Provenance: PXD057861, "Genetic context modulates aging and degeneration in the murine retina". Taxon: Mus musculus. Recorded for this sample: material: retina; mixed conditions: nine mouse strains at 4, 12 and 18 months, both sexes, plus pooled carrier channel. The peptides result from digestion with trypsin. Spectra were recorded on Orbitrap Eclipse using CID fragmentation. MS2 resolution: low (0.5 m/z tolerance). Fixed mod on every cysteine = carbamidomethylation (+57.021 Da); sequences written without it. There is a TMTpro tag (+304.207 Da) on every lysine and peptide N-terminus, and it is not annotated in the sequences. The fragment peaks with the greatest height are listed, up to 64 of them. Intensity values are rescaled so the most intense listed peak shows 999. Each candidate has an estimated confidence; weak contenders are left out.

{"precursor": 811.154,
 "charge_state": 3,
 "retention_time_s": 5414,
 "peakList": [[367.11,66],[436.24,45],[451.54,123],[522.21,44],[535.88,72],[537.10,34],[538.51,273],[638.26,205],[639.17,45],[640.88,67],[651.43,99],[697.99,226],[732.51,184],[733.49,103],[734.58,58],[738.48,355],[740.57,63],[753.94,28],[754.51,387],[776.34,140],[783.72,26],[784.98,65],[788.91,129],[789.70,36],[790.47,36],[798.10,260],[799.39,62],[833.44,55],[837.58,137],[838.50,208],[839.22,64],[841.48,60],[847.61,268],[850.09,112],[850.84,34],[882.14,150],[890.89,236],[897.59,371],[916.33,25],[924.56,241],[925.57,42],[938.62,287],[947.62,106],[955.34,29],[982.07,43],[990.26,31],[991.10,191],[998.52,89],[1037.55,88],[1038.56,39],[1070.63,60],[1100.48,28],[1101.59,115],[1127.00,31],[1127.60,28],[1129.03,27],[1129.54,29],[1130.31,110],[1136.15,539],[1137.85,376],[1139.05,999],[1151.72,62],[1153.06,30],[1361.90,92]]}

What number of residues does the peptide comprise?
Residues: 14.

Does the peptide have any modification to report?
No modifications to list.

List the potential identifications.
MSDKPLNLSVSLSK (prob. 0.99)

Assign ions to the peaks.
451.54	y1
538.51	y2
651.43	y3
738.48	y4
837.58	y5
924.56	y6
1037.55	y7
1151.72	y8
1361.90	y10
897.59	y11^2
955.34	y12^2
998.52	y13^2
436.24	b1
638.26	b3
1070.63	b4
535.88	b4^2
640.88	b6^2
697.99	b7^2
754.51	b8^2
798.10	b9^2
847.61	b10^2
890.89	b11^2
947.62	b12^2
991.10	b13^2
788.91	b9-H2O^2
838.50	b10-H2O^2
882.14	b11-H2O^2
938.62	b12-H2O^2
639.17	b3+i
925.57	y6+i
1038.56	y7+i